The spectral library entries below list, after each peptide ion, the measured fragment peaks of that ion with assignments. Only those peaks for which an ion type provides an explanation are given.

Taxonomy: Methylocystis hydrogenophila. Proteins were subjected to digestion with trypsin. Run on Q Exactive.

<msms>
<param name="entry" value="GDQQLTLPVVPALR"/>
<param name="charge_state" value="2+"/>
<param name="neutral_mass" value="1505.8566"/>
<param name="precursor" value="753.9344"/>
<m_z>173.056 175.119 187.144 197.129 215.139 244.093 257.125 301.114 412.147 429.171 439.268 456.293 514.262 524.247 525.232 542.256 555.360 625.295 626.285 643.301 738.379 739.369 751.483 756.390 864.567 965.615 1078.700 1206.762</m_z>
<intensity>4 12 3 4 3 3 7 9 3 9 4 23 2 3 4 7 3 10 4 4 9 4 100 4 22 45 18 4</intensity>
<ann>"b2" "y1" "int. LT-28" "int. PV" "int. LT" "int. DQ" "int. QQ" "b3" "b4-17" "b4" "y4-17" "y4" "a5" "b5-18" "b5-17" "b5" "y5" "b6-18" "b6-17" "b6" "b7-18" "b7-17" "y7" "b7" "y8" "y9" "y10" "y11"</ann>
</msms>
Reliability: 99%

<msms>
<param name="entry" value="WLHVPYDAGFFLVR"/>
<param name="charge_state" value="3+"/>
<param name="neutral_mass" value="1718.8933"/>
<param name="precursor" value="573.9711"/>
<m_z>120.081 136.076 159.091 175.119 185.165 209.140 213.160 233.165 237.135 251.151 257.160 261.159 267.150 272.175 274.188 295.144 350.219 352.166 370.246 376.150 387.272 437.230 456.223 508.301 534.340 536.297 681.411 738.429 796.407 809.471 911.441 924.493 1039.505 1186.580</m_z>
<intensity>100 17 14 30 6 5 7 7 11 5 9 5 8 3 18 3 7 4 4 9 42 39 8 6 78 31 26 53 7 17 8 12 10 2</intensity>
<ann>"imm. F" "imm. Y" "imm. W" "y1" "int. LV-28" "int. HV-28" "int. LV" "int. FL-28" "int. HV" "int. LH" "y2-17" "int. FL" "int. FF-28" "a2" "y2" "int. FF" "int. LHV" "int. GFF" "y3-17" "int. PYD" "y3" "b3" "b7(2+)" "a4" "y4" "b4" "y5" "y6" "b6" "y7" "b7" "y8" "b9" "b10"</ann>
</msms>
Reliability: 99%

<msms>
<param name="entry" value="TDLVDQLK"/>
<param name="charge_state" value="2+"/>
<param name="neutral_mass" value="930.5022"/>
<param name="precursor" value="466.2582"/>
<m_z>72.082 74.061 84.045 84.081 86.097 101.071 129.102 130.086 147.113 185.165 189.087 199.072 201.123 213.159 217.082 229.118 244.093 260.197 312.155 328.187 330.166 343.162 357.177 358.222 370.244 371.228 388.255 456.245 485.271 486.255 503.283 602.351 715.435 830.463</m_z>
<intensity>11 52 11 7 100 14 11 8 19 12 54 4 10 6 79 3 16 14 4 4 13 14 4 3 4 8 10 11 2 3 50 62 65 19</intensity>
<ann>"imm. V" "a1" "imm. Q-17" "imm. K-17" "imm. L/I" "imm. Q" "y1-18" "y1-17" "y1" "int. LV-28" "a2" "b2-18" "int. DL-28" "int. LV" "b2" "int. DL" "int. DQ" "y2" "b3-18" "int. DLV" "b3" "int. VDQ" "int. DQL" "y6(2+)" "y3-18" "y3-17" "y3" "int. LVDQ" "y4-18" "y4-17" "y4" "y5" "y6" "y7"</ann>
</msms>
Reliability: 99%

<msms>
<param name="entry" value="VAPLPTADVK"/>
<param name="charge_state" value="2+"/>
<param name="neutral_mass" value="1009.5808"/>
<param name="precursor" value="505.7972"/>
<m_z>70.066 72.081 74.061 84.081 86.097 129.102 130.086 141.103 143.118 147.113 169.097 171.113 183.149 199.108 211.144 246.181 268.165 270.145 282.180 315.676 361.207 372.220 385.172 420.744 432.247 484.240 533.296 595.308 612.335 630.346 743.430 840.483</m_z>
<intensity>44 24 2 2 9 5 2 2 26 5 4 19 69 4 38 17 5 2 2 15 2 1 19 16 2 7 3 6 3 100 7 23</intensity>
<ann>"imm. P" "imm. V" "imm. T" "imm. K-17" "imm. L/I" "y1-18" "y1-17" "int. AP-28" "a2" "y1" "int. AP" "b2" "int. PL-28" "int. PT" "int. PL" "y2" "b3" "int. PTA" "int. APL" "y6(2+)" "y3" "y7(2+)" "int. PTAD" "y8(2+)" "y4" "int. PTADV" "y5" "int. PLPTAD" "y6-18" "y6" "y7" "y8"</ann>
</msms>
Reliability: 99%